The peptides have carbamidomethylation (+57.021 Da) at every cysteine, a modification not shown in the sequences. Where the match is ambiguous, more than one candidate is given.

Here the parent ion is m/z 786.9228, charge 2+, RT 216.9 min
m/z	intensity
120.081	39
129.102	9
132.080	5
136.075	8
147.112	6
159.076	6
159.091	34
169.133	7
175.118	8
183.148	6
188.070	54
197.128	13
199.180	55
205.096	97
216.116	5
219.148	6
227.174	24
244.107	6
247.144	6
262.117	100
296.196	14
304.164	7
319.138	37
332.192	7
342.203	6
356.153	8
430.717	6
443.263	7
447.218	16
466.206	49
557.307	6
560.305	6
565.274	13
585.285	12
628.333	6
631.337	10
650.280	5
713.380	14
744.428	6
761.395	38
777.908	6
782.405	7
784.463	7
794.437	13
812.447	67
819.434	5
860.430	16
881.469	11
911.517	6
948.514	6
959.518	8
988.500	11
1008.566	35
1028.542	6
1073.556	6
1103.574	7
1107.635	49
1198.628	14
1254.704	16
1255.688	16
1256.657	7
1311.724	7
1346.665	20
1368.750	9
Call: LIDQDKVPVVFGGW
Confidence in the match: very strong, 99%
Modified residues: none
Chemical formula: C75H113N17O20
Theoretical neutral mass: 1571.8348 Da
Matched intensity: 72%
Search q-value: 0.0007
Precursor neutral mass: 1571.831 Da
Stretches of unproven order: P8-V9
Explained peaks:
m/z 205.096: y1
m/z 262.117: y2
m/z 319.138: y3
m/z 466.206: y4
m/z 565.274: y5
m/z 761.395: y7
m/z 1103.574: y10
m/z 1346.665: y12
m/z 227.174: b2
m/z 342.203: b3
m/z 585.285: b5
m/z 713.380: b6
m/z 812.447: b7
m/z 1008.566: b9
m/z 1107.635: b10
m/z 1254.704: b11
m/z 1311.724: b12
m/z 1368.750: b13
m/z 244.107: y2-H2O
m/z 794.437: b7-H2O
m/z 199.180: a2
m/z 169.133: internal VP-CO
m/z 197.128: internal VP
m/z 219.148: internal VF-CO
m/z 247.144: internal VF
m/z 296.196: internal VPV
m/z 304.164: internal VFG
m/z 443.263: internal PVVF
m/z 557.307: internal PVVFGG
m/z 120.081: immonium F
m/z 159.091: immonium W

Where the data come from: Experimental condition: organism: Synechococcus; treatment: cyanophage infection. The digesting enzyme was trypsin. Tandem mass spectra were obtained on Q Exactive by means of HCD fragmentation.